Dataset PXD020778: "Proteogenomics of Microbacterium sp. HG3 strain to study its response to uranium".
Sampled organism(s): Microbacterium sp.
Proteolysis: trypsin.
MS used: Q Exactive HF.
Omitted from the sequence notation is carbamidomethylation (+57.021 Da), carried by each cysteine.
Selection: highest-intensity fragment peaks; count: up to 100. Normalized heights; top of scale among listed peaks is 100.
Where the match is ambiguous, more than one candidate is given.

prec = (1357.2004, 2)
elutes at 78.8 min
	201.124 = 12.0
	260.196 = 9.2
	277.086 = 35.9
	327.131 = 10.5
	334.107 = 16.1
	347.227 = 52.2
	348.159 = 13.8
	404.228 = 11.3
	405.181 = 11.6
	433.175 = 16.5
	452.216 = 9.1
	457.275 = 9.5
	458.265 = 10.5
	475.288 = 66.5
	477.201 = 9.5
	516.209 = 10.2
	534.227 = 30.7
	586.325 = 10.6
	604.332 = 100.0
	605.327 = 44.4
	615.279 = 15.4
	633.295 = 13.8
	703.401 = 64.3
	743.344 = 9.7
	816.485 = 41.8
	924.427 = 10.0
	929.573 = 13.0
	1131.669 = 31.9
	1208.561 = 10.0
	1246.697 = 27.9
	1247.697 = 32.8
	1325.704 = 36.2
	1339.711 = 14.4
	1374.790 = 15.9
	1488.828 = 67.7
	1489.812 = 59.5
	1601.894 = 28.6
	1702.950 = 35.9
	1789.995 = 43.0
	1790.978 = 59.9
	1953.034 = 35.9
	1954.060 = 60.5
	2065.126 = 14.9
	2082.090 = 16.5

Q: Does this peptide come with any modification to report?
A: The answer is yes: oxidation on M3.

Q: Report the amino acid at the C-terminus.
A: Lysine (K)

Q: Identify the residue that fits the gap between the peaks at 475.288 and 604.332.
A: The interval measures 129.044 and matches glutamate (E), residue mass 129.043.

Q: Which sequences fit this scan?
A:
1. SIM[Oxidation]EGVQYSTINKDTTLLVEQSIK | almost certain

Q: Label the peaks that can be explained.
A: 201.124: b2 | 260.196: y2 | 277.086: internal-M[Oxidation]E | 334.107: internal-M[Oxidation]EG | 347.227: y3 | 348.159: b3 | 433.175: internal-M[Oxidation]EGV | 457.275: y4-H2O | 458.265: y4-NH3 | 475.288: y4 | 477.201: b4 | 516.209: b5-H2O | 534.227: b5 | 586.325: y5-H2O | 604.332: y5 | 615.279: b6-H2O | 633.295: b6 | 703.401: y6 | 743.344: b7-H2O | 816.485: y7 | 924.427: b8 | 929.573: y8 | 1131.669: y10 | 1208.561: b11-NH3 | 1246.697: y11 | 1247.697: y11 isotope | 1374.790: y12 | 1488.828: y13 | 1601.894: y14 | 1702.950: y15 | 1789.995: y16 | 1953.034: y17

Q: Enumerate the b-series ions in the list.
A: b2, b3, b4, b5, b6 and b8.

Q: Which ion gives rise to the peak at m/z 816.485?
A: At m/z 816.485 the ion is y7, which denotes the last 7 residues (LVEQSIK), charge 1+.